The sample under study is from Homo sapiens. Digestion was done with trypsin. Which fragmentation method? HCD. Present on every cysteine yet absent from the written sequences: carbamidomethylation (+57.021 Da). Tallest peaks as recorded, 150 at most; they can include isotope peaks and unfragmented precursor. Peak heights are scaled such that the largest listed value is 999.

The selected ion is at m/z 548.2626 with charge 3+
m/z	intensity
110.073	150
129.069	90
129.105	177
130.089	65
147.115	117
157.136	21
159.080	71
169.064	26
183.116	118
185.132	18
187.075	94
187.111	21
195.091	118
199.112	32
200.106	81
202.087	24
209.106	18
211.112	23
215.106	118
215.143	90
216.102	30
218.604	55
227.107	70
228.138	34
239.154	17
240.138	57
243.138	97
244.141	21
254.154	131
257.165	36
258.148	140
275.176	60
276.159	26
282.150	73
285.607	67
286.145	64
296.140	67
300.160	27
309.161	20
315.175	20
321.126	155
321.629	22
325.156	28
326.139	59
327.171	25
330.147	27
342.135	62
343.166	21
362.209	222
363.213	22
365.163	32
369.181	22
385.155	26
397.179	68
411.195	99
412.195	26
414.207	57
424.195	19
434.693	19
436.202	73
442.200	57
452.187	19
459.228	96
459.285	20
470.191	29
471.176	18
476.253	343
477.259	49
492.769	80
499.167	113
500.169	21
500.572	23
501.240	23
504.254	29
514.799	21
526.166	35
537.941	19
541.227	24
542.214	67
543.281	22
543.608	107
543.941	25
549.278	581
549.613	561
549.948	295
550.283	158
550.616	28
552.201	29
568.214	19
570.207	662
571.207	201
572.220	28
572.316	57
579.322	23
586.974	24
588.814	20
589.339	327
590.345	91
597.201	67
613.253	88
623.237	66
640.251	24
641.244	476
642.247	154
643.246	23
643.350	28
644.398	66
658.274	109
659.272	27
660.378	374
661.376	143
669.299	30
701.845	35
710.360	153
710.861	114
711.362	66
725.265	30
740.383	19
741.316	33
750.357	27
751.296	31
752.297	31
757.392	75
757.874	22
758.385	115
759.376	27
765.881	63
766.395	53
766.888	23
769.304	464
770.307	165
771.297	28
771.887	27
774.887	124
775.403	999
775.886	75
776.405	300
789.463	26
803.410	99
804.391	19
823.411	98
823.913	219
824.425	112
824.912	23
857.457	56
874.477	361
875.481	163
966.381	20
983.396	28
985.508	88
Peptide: [+43.0058]-HGTCAAQVDALNSQK (99%)
Chemical formula: C65H107N23O25S
Error: +7.9 ppm
Intensity explained: 55%
Protein: Ribonuclease T2 (RNASET2, O00584)
Location: 118-132
Observed mass: 1641.766 Da
Assigned peaks: y7+ at 775.40; b5+ at 570.21; b6+ at 641.24; b7+ at 769.30; y6+ at 660.38; y8+ at 874.48; y4+ at 476.25; y5+ at 589.34; y7+ iso1 at 776.41; y3+ at 362.21; b5+ iso1 at 571.21; y1-H2O+ at 129.11; b7+ iso1 at 770.31; y8+ iso1 at 875.48; b6++ at 321.13; b6+ iso1 at 642.25; imm H at 110.07; y6+ iso1 at 661.38; y2-NH3+ at 258.15; y1+ at 147.12; y7-NH3+ at 758.39; b4+ at 499.17; y4-NH3+ at 459.23; y5+ iso1 at 590.35; y9-NH3+ at 985.51; a6+ at 613.25; y9-H2O++ at 492.77; y7-H2O+ at 757.39; b5++ at 285.61; a5+ at 542.21; b6-H2O+ at 623.24; y1-NH3+ at 130.09; y2+ at 275.18; y5-NH3+ at 572.32; y8-NH3+ at 857.46; y4+ iso1 at 477.26; a7+ at 741.32; b7-H2O+ at 751.30; b5-H2O+ at 552.20; b9+ at 983.40; y6-NH3+ at 643.35; b7++ at 385.16; b6+ iso2 at 643.25; b6++ iso1 at 321.63; y3+ iso1 at 363.21; b4+ iso1 at 500.17; QVD internal at 343.17; b9-NH3+ at 966.38; b8++ at 434.69; a4+ at 471.18; AL internal at 185.13